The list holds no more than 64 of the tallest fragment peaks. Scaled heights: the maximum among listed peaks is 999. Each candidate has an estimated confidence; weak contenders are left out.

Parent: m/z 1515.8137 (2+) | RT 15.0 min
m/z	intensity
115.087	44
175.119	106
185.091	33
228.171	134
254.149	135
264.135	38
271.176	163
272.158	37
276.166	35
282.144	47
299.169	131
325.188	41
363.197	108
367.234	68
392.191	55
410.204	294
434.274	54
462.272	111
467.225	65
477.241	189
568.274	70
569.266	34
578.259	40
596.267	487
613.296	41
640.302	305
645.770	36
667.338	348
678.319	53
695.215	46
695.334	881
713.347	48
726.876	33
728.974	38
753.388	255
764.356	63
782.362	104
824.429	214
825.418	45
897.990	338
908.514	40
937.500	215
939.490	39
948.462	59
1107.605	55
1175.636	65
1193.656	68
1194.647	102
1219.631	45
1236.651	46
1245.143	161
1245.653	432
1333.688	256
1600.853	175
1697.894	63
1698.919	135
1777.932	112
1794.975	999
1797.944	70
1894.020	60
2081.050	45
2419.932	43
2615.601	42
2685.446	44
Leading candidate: LR[Deamidated]LASPPSQGEVPPGPLPEAVLALYNSTR (confident)
Modifications: citrullination on R2 | Precursor mass error: -1.9 ppm | Share of listed intensity explained: 65% | Precursor neutral mass: 3029.613 Da | Order not fixed by the main ion series: L1-R2, L3-S5, P6-E11, G15-L17, A20-V21
Peak annotations: {"b18": 1794.975, "PPSQGE internal": 596.267, "y24^2+i": 1245.653, "b18^2": 897.990, "y5": 640.302, "PPSQ internal": 410.204, "b13": 1333.688, "y6": 753.388, "y8": 937.500, "y7": 824.429, "y4": 477.241, "y15": 1600.853, "b2": 271.176, "y24^2": 1245.143, "b2-17": 254.149, "b18-17": 1777.932, "PPGPL internal": 462.272, "y3": 363.197, "y1": 175.119, "b3-17": 367.234, "PPSQG internal": 467.225, "b17": 1697.894, "y18": 1894.020, "y10": 1107.605, "SPP internal": 282.144, "b12": 1236.651, "b12-17": 1219.631, "SPP-18 internal": 264.135, "LAS internal": 272.158, "y2": 276.166, "SP internal": 185.091}

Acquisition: The sample derives from Homo sapiens. Sample conditions: material: recombinant latency-associated peptide of TGF-beta1; treatment: PAD2 citrullination. Peptides were produced with trypsin as the protease. Fragmentation | HCD.